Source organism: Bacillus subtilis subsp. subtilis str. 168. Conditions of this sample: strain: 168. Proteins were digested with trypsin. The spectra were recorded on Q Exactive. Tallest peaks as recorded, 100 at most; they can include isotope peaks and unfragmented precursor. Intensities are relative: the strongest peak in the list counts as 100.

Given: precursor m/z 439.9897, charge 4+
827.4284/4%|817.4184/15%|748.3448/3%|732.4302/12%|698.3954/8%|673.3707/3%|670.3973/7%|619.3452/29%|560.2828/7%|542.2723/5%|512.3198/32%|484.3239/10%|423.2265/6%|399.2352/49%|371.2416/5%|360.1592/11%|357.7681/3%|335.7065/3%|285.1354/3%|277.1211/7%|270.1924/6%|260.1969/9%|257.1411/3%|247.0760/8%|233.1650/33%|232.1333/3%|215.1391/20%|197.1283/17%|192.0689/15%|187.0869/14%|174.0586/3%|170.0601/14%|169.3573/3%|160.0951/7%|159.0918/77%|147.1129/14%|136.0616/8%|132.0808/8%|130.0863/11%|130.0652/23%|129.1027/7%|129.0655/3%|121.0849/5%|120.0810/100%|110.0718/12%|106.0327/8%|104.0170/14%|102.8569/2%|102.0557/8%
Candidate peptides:
#1 RLELWEIGSLHFEK (confidence 99%)
Formula: C82H125N21O22
Error: -0.6 ppm
Cleavages seen: 9 of 13
Protein: 1-deoxy-D-xylulose 5-phosphate reductoisomerase (dxr, O31753)
Species: Bacillus subtilis
Neutral mass: 1755.930 Da
Residues whose order the peaks leave open: R1-L2, E6-I7, G8-S9, F12-E13
What each peak is:
  147.1129 y1
  423.2265 y3
  560.2828 y4
  673.3707 y5
  817.4184 y7
  270.1924 b2
  399.2352 b3
  512.3198 b4
  698.3954 b5
  129.1027 y1-H2O
  130.0863 y1-NH3
  542.2723 y4-H2O
  371.2416 a3
  484.3239 a4
  257.1411 HF-CO internal
  285.1354 HF internal
  102.0557 imm. E
  110.0718 imm. H
  120.0810 imm. F
  159.0918 imm. W
  121.0849 imm. F isotope
  160.0951 imm. W isotope